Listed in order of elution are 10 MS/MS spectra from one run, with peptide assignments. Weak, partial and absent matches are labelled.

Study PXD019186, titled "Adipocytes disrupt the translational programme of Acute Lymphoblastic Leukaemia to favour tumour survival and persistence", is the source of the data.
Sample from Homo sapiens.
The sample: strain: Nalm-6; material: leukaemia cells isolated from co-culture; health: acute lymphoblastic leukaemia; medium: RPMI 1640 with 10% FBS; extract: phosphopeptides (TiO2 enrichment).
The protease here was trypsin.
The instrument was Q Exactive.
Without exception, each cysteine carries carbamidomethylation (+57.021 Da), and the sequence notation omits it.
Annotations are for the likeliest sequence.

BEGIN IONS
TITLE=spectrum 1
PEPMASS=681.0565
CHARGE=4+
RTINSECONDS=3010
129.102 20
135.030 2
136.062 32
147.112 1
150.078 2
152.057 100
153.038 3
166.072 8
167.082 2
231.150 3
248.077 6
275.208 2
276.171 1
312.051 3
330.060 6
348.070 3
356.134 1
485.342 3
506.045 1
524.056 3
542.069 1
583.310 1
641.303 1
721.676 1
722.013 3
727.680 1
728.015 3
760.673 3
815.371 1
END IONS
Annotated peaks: 129.10: y1-H2O | 147.11: y1 | 275.21: y2 | 276.17: b2 | 485.34: y4 | 641.30: y11 2+ | 728.02: y20 3+
Best hit: KFPS[+79.9663]PPHSSNGHSPQDTSTS[+79.9663]PIKK
Confidence: outside chance
Other possibilities: KFPSPPHSSNGHS[+79.9663]PQDTSTS[+79.9663]PIKK (outside chance); KFPS[+79.9663]PPHSSNGHSPQDTS[+79.9663]TSPIKK (outside chance); KFPS[+79.9663]PPHSSNGHS[+79.9663]PQDTSTSPIKK (outside chance)
Precursor neutral mass: 2720.197 Da

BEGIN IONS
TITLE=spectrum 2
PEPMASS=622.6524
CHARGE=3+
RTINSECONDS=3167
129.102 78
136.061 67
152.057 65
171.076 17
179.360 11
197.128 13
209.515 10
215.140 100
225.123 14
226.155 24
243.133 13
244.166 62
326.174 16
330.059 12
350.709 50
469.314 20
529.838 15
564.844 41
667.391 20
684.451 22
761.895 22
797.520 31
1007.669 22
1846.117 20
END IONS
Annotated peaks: 129.10: y1-H2O | 215.14: a2 | 225.12: b2-H2O | 226.16: y2-H2O | 243.13: b2 | 244.17: y2 | 326.17: b3-H2O | 469.31: y4 | 684.45: y6 | 761.90: y13 2+ | 797.52: y7 | 1007.67: y9
Best hit: ELTSTCS[+79.9663]PIISKPKPK
Confidence: favoured
Other possibilities: ELTS[+79.9663]TCSPIISKPKPK (outside chance); ELTST[+79.9663]CSPIISKPKPK (outside chance)
Organism: Homo sapiens
Precursor neutral mass: 1864.935 Da

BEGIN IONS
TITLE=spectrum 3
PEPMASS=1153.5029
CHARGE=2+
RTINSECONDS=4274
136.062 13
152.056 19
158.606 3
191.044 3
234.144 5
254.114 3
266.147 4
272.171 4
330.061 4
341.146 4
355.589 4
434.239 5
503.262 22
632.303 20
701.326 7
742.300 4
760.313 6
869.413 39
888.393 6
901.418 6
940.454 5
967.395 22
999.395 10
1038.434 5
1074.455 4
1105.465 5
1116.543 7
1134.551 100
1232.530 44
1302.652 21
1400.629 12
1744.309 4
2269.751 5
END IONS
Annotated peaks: 234.14: y2 | 254.11: b3-H2O | 266.15: int PAP | 341.15: b4-H2O | 434.24: int PAPPA | 632.30: y5 | 701.33: y6-H3PO4 | 760.31: b9-H2O | 869.41: y8-H3PO4 | 940.45: y9-H3PO4 | 967.40: y8 | 1038.43: y9 | 1074.46: b12 | 1134.55: y11-H3PO4 | 1232.53: y11 | 1302.65: y13-H3PO4 | 1400.63: y13
Best hit: EAASSSSGTQPAPPAPAS[+79.9663]PWDSK
Confidence: probable
Monoisotopic mass: 2304.9900 Da
Organism: Homo sapiens
Precursor neutral mass: 2304.991 Da

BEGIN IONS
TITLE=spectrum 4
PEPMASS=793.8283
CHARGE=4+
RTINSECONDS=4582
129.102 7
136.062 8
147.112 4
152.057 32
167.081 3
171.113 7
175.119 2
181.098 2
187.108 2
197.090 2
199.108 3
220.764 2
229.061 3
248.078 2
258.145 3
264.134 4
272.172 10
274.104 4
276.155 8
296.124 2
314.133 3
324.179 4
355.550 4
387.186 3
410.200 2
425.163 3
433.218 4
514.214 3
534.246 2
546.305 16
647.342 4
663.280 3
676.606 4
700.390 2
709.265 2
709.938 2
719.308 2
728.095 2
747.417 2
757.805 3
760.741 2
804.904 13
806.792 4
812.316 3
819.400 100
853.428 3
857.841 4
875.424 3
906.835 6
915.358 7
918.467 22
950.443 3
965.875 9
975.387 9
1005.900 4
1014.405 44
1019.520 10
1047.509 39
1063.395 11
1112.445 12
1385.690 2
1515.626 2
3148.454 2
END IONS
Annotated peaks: 129.10: y1-H2O | 147.11: y1 | 171.11: int PT-CO | 181.10: int PT-H2O | 199.11: int PT | 258.15: y2-H2O | 274.10: int TGD | 276.16: y2 | 296.12: int PTD-H2O | 314.13: int PTD | 324.18: b5 2+ | 387.19: y3-H2O | 410.20: b7 2+ | 433.22: b3 | 514.21: int PTDAE | 534.25: y4 | 546.31: b4 | 647.34: b5 | 663.28: y5 | 709.27: y17 3+ | 757.81: y12-H3PO4 2+ | 806.79: y12 2+ | 819.40: b7 | 857.84: y14-H3PO4 2+ | 906.84: y14 2+ | 915.36: y15-H3PO4 2+ | 918.47: b8 | 965.88: y16-H3PO4 2+ | 975.39: y8-H3PO4 | 1014.41: y17-H3PO4 2+ | 1019.52: a9 | 1047.51: b9 | 1063.40: y17 2+ | 1112.45: y9-H3PO4
Best hit: REFITGDVEPTDAESEWHS[+79.9663]ENEEEEK
Confidence: probable
Monoisotopic mass: 3171.2830 Da
Organism: Homo sapiens
Precursor neutral mass: 3171.284 Da

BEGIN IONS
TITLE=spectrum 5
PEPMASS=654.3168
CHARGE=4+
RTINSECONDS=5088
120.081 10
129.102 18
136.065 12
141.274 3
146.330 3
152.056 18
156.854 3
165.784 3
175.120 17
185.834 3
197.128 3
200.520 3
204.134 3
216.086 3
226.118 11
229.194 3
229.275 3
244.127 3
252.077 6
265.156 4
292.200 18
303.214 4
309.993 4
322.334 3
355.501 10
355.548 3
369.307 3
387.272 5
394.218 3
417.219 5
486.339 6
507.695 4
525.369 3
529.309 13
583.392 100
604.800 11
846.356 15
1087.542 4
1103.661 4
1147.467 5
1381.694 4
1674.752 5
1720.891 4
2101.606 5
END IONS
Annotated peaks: 120.08: F immonium | 175.12: y1 | 265.16: y4 2+ | 303.21: y2 | 529.31: y4 | 1674.75: b15-H3PO4
Best hit: KIEEAM[+15.9949]DGSET[+79.9663]PQLFTVLPEKR
Confidence: outside chance
Other possibilities: KIEEAM[+15.9949]DGSETPQLFT[+79.9663]VLPEKR (outside chance); KIEEAM[+15.9949]DGS[+79.9663]ETPQLFTVLPEKR (outside chance)
Precursor neutral mass: 2613.238 Da

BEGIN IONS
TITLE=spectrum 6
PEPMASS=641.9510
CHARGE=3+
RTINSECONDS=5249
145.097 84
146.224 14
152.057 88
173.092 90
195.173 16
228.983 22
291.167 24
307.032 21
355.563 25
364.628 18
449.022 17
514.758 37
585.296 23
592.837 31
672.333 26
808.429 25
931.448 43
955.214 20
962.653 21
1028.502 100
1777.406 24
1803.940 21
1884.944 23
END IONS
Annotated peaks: 145.10: a2 | 173.09: b2 | 291.17: y3 | 514.76: y10 2+ | 585.30: y5 | 672.33: y6 | 931.45: y9 | 1028.50: y10
Best hit: TAESQT[+79.9663]PTPSATSFFSGK
Confidence: favoured
Other possibilities: TAES[+79.9663]QTPTPSATSFFSGK (outside chance)
Organism: Homo sapiens
Precursor neutral mass: 1922.831 Da

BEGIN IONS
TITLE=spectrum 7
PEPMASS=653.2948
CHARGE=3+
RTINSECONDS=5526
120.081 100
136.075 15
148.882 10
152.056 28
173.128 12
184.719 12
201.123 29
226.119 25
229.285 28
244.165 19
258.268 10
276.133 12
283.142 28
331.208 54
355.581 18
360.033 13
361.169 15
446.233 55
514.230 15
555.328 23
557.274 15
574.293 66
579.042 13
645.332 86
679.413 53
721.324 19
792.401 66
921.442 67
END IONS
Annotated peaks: 120.08: F immonium | 136.08: Y immonium | 173.13: a2 | 201.12: b2 | 226.12: int PQ | 331.21: y3 | 446.23: y4 | 557.27: y5-NH3 | 574.29: y5 | 792.40: y7 | 921.44: y8
Best hit: LSPPYSS[+79.9663]PQEFAQDVGR
Confidence: uncertain
Other possibilities: LSPPYS[+79.9663]SPQEFAQDVGR (outside chance); LS[+79.9663]PPYSSPQEFAQDVGR (outside chance)
Organism: Homo sapiens
Precursor neutral mass: 1956.863 Da

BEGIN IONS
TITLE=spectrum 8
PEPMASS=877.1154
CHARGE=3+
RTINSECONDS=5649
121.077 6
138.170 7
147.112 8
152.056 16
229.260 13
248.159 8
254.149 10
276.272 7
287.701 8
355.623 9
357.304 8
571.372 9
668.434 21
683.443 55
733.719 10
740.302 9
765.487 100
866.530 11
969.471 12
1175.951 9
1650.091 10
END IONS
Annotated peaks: 147.11: y1 | 248.16: y2 | 571.37: y5 | 668.43: y6 | 683.44: b7 | 765.49: y7 | 866.53: y8
Best hit: KASLVALPEQTAS[+79.9663]EEETPPPLLTK
Confidence: uncertain
Other possibilities: KASLVALPEQT[+79.9663]ASEEETPPPLLTK (outside chance); KASLVALPEQTASEEET[+79.9663]PPPLLTK (outside chance)
Organism: Homo sapiens
Precursor neutral mass: 2628.324 Da

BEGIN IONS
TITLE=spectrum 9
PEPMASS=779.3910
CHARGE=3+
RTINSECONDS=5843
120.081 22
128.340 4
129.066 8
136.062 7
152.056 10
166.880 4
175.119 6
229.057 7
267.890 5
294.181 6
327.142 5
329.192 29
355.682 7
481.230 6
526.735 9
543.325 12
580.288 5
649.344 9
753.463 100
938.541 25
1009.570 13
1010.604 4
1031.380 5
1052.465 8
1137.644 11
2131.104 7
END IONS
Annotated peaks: 120.08: F immonium | 129.07: int GA | 175.12: y1 | 329.19: y3 | 526.74: b8 2+ | 543.33: y5 | 649.34: b5 | 753.46: y7 | 938.54: y9 | 1009.57: y10 | 1052.47: b8 | 1137.64: y12
Best hit: RIS[+79.9663]IVENCFGAAGQPLTIPGR
Confidence: probable
Monoisotopic mass: 2335.1508 Da
Organism: Homo sapiens
Precursor neutral mass: 2335.151 Da

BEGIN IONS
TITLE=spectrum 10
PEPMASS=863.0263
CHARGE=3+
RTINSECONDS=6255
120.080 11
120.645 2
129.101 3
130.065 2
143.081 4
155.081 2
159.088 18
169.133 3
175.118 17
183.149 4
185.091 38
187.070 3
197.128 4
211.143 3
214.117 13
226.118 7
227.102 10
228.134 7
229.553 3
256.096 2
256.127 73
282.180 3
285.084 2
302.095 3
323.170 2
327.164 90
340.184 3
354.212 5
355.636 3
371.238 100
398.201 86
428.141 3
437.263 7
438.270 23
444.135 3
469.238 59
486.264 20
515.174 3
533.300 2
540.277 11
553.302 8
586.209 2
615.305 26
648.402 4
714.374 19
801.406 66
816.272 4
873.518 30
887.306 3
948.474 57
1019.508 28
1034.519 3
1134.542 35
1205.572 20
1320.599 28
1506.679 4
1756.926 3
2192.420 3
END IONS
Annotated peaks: 120.08: F immonium | 143.08: int AA | 159.09: W immonium | 169.13: int PV-CO | 175.12: y1 | 185.09: b2 | 187.07: int DA | 197.13: int PV | 214.12: int AAA | 228.13: a3 | 256.13: b3 | 302.10: int DAD | 327.16: b4 | 354.21: y3-NH3 | 371.24: y3 | 398.20: b5 | 469.24: b6 | 486.26: y4 | 540.28: b7 | 615.31: y5 | 714.37: y6 | 801.41: y7 | 948.47: y8 | 1019.51: y9 | 1134.54: y10 | 1205.57: y11 | 1320.60: y12 | 1506.68: y13
Best hit: [+42.0106]-AAAAAAAGDS[+79.9663]DSWDADAFSVEDPVR
Confidence: uncertain
Other possibilities: [+42.0106]-AAAAAAAGDSDS[+79.9663]WDADAFSVEDPVR (uncertain)
Organism: Homo sapiens
Precursor neutral mass: 2586.057 Da